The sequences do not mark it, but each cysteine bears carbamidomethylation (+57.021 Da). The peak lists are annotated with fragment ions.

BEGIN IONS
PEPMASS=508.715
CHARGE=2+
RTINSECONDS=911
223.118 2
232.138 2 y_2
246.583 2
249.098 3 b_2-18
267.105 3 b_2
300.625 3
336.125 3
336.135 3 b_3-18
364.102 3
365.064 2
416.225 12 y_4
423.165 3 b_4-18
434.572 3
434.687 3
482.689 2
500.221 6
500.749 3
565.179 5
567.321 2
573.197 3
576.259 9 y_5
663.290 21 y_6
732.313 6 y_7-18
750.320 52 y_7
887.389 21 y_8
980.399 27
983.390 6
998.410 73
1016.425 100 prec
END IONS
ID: EHSSCPSGR (very high)
Intensity explained: 61% | Backbone bonds with an ion: 6 of 8 | Neutral mass: 1015.415 Da | Residues the ladder does not order: P6-S7, G8-R9

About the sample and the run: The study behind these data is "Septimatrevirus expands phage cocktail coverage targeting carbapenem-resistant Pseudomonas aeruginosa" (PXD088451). The digesting enzyme was trypsin. Spectrometer: timsTOF HT.